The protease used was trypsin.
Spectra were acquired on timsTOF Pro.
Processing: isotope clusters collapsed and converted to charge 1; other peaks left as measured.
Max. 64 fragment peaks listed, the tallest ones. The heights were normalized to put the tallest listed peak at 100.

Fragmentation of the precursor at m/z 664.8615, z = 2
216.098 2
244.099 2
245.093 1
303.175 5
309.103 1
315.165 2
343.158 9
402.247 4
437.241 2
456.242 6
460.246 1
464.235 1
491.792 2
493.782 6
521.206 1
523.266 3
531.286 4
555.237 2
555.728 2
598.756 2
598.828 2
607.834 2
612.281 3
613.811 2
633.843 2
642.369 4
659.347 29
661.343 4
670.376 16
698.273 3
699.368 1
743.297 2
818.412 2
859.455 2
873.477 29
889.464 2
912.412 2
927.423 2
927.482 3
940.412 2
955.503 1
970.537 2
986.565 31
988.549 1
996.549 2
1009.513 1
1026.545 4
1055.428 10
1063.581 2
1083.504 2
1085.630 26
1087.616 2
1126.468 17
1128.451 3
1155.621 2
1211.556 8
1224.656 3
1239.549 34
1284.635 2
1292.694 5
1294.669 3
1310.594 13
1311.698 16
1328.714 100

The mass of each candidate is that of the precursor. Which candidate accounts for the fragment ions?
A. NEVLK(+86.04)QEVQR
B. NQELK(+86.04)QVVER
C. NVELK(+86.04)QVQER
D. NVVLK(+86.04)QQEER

A
Matching b and y ions: 16 for A, 2 for B, 10 for C and 1 for D.

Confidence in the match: highly likely, 90%
Fragment ions: 303.175 y2, 402.247 y3, 531.286 y4, 659.347 y5, 873.477 y6, 437.241 y6 2+, 986.565 y7, 493.782 y7 2+, 1085.630 y8, 607.834 y9 2+, 343.158 b3, 456.242 b4, 670.376 b5, 927.482 b7, 464.235 b7 2+, 1026.545 b8, 598.828 y9-H2O 2+, 1009.513 b8-NH3, 216.098 a2, 315.165 a3, 1328.714 precursor